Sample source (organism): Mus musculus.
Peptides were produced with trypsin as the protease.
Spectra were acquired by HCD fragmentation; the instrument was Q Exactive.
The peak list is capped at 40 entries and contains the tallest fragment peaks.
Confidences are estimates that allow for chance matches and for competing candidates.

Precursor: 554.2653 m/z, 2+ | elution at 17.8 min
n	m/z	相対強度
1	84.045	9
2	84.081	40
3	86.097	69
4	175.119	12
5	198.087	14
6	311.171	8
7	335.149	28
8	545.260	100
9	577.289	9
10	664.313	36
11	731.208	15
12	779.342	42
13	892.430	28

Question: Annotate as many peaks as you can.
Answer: 175.119 -> y1 +R; 335.149 -> y2 +C[Carbamidomethyl]; 577.289 -> y3 +K[GG]; 664.313 -> y4 +S; 779.342 -> y5 +D; 892.430 -> y6 +I; 198.087 -> b2-H2O; 311.171 -> b3-H2O; 545.260 -> parent-H2O²⁺; 84.045 -> immonium Q-NH3; 86.097 -> immonium L/I

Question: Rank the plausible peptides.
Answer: QSIDSK[GG]C[Carbamidomethyl]R
Match confidence: very strong
Not ruled out: -

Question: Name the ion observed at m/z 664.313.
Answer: The peak at m/z 664.313 comes from y4, that is, the last 4 residues (SKCR), charge 1+.